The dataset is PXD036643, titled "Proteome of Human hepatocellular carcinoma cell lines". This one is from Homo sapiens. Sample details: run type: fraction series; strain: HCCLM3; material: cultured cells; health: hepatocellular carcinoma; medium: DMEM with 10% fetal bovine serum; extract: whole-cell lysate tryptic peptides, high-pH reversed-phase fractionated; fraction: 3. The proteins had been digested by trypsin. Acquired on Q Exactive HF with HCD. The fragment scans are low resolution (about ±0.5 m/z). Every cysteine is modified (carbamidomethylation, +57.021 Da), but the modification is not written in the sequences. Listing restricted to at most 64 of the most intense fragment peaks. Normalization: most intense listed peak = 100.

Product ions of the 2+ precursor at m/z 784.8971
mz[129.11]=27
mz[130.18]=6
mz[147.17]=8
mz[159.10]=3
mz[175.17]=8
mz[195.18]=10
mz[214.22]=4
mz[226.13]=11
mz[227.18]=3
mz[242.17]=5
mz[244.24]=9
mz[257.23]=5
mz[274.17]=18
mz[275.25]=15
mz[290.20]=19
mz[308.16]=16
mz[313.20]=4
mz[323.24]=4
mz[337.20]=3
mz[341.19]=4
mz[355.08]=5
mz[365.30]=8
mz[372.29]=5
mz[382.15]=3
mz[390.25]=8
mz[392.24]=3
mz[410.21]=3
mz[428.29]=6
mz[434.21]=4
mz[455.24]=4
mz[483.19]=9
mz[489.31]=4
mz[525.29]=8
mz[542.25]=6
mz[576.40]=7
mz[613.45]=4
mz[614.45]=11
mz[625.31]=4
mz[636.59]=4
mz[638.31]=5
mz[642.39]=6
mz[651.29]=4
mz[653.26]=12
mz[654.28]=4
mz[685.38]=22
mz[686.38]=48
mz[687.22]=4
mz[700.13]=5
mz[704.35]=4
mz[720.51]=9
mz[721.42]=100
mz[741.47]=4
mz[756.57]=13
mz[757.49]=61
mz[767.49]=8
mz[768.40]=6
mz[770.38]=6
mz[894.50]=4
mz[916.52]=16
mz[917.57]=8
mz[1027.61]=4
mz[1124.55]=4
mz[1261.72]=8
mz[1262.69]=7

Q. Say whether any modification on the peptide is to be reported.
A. Nope.

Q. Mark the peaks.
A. 147.17 [y1], 275.25 [y2], 390.25 [y3], 489.31 [y4], 576.40 [y5], 916.52 [y9], 1261.72 [y12], 756.57 [y14^2+], 308.16 [b3], 365.30 [b4], 525.29 [b5], 653.26 [b6], 894.50 [b9], 129.11 [y1-18], 257.23 [y2-18], 372.29 [y3-18], 1027.61 [y10-17], 290.20 [b3-18], 337.20 [a4], 625.31 [a6], 654.28 [b6 iso1], 917.57 [y9 iso1], 1262.69 [y12 iso1]

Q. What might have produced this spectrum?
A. GLHGCQPGSVSVDKK
Confidence: high, 99%